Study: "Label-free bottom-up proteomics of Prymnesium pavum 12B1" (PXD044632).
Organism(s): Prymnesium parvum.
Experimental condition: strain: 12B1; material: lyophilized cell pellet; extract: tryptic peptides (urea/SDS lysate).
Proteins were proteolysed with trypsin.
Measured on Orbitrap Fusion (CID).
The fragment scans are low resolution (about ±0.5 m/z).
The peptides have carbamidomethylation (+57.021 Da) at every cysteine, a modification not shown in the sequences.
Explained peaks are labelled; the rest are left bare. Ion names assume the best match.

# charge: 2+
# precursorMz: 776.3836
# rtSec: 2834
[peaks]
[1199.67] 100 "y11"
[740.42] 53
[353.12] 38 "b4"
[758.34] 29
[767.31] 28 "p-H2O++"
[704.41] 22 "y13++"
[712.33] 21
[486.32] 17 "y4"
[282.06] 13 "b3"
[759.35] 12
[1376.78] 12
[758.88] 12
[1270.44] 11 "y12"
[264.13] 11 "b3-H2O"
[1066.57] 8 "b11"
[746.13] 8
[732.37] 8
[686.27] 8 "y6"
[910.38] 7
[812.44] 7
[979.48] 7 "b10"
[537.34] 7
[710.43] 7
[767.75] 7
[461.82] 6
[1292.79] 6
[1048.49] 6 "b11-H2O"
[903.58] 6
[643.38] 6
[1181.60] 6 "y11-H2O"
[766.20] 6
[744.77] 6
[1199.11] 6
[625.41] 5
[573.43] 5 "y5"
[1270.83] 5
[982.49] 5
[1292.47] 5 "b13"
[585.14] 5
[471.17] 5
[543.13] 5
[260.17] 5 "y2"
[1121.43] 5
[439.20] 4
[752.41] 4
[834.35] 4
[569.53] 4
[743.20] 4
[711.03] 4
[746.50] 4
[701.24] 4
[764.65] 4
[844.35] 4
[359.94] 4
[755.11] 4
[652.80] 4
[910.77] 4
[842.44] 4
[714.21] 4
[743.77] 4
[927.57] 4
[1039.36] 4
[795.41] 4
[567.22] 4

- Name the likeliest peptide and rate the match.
  SGHAPATDELSPELK (confidence 0.99)

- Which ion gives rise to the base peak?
  For m/z 1199.67, the assignment is y11: the last 11 residues (PATDELSPELK), charge 1+.

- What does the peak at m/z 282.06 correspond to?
  What appears at m/z 282.06 is b3, namely the first 3 residues (SGH), charge 1+.